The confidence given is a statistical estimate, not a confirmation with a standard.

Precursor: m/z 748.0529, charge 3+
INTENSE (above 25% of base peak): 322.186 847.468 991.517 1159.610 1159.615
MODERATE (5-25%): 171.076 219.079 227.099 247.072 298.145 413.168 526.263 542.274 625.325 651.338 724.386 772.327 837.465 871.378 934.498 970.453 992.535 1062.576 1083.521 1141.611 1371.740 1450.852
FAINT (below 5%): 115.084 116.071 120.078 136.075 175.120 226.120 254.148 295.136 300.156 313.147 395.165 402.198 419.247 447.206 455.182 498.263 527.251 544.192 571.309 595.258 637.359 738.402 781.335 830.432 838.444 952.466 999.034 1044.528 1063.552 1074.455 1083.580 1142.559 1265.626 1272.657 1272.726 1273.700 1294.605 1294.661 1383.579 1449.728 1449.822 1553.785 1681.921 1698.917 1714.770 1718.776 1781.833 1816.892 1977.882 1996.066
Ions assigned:
- 120.078: imm F
- 175.120: y1
- 219.079: a2
- 226.120: internal PAG
- 247.072: b2
- 300.156: internal ADI
- 322.186: y2
- 413.168: internal PEAD
- 571.309: y11-H2O^2
- 651.338: y5
- 772.327: b7
- 830.432: y7-NH3
- 847.468: y7
- 871.378: b8
- 934.498: y8
- 970.453: b9
- 991.517: y9
- 1044.528: y10-H2O
- 1062.576: y10
- 1083.521: b10
- 1141.611: y11-H2O
- 1159.610: y11
- 1371.740: y13
- 1681.921: y16-NH3
- 1698.917: y16
- 1996.066: y19
Hits:
1. DMPEADIVVLPAGSPVTLDFR (99%)
Mods: none
Monoisotopic mass: 2241.1351 Da
Error: +0.8 ppm
Explained intensity: 57%
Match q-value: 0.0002

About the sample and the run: Conditions of this sample: organism: Hordeum vulgare; strain: Golden Promise; material: embryo; extract: phosphopeptide enrichment (HAMMOC, titania). Protease: trypsin. Instrument used: TripleTOF 5600.